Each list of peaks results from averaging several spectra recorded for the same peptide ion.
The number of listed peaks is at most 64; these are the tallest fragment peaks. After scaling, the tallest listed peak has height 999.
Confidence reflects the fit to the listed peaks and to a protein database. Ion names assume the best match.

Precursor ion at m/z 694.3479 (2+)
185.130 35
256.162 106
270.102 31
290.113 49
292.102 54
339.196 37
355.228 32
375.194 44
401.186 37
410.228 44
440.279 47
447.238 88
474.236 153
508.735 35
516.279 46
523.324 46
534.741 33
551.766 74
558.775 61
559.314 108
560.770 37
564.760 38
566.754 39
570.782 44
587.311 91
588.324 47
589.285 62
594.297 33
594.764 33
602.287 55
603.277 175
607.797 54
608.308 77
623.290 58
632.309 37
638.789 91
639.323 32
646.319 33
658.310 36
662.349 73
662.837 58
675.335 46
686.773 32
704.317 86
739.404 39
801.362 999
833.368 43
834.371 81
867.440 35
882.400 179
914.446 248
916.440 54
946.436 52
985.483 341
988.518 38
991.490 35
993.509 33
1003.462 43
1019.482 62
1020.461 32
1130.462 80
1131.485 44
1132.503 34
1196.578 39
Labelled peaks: b2+ (185.13) | b3+ (256.16) | internal AM(+15.99)A (290.11) | b4-CH4SO+ (339.20) | y7++ (401.19) | b5+ (474.24) | b6-CH4SO+ (523.32) | a6+ (559.31) | y10++ (566.75) | b6+ (587.31) | b6+ 13C (588.32) | y5+ (589.29) | y11++ (602.29) | p-CH4SO++ (662.35) | y6+ (704.32) | y7+ (801.36) | b9+ (914.45) | b10+ (985.48) | y10+ (1132.50)
Candidates, best first:
1. ALAM(+15.99)ALPDDAEVR | 99%
Formula: C58H98N16O21S
Intensity explained: 53%
Bond coverage: 8 of 12
Residues whose order the peaks leave open: A1-L2, M4-A5, E11-R13

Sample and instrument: Organism: Zea mays. Precursor fragmentation: CID.